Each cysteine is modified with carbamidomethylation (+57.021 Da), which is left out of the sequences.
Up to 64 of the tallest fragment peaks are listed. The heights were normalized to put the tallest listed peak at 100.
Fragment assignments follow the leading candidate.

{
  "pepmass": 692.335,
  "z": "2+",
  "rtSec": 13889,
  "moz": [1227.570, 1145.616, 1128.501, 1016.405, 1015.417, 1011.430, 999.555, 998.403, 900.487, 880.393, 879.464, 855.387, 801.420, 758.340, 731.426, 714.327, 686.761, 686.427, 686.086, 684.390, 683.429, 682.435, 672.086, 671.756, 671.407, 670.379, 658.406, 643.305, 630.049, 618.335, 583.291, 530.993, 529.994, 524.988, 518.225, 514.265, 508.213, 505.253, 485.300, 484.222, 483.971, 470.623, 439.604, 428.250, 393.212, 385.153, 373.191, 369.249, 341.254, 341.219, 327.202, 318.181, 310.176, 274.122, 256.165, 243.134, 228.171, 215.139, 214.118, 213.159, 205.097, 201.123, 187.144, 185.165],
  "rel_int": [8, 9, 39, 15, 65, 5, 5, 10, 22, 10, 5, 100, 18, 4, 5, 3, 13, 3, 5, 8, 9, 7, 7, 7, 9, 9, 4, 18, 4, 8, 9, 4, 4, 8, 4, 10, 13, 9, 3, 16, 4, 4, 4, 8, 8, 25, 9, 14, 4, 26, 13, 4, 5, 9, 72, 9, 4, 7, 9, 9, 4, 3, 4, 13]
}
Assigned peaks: {"855.387": "y7", "256.165": "b2", "1015.417": "y8", "1128.501": "y9", "643.305": "y5", "369.249": "b3", "185.165": "int(VI-CO)", "508.213": "y8 2+", "514.265": "y4", "213.159": "int(VI)", "373.191": "int(VIC)", "274.122": "int(IC)", "1227.570": "y10", "310.176": "y2", "758.340": "y6", "205.097": "int(GF)", "228.171": "a2", "341.254": "a3"}
Top hit: [Carbamyl]-LVICPDEGFYK (99%)
Mods: carbamylation on the N-terminus; Chemical formula: C63H94N14O19S; Calculated mass: 1382.6540 Da; From protein: NEDD8-conjugating enzyme Ubc12 (UBE2M, P61081); Position in protein: 62-72; Organism: Homo sapiens; Order taken from the database: G8-F9, Y10-K11

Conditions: Taxonomy: Homo sapiens. Conditions of this sample: material: cell lysate tryptic digest; method: 1D RP UHPLC-MS/MS, 360 min gradient. The protease used was trypsin. The fragments were produced by HCD.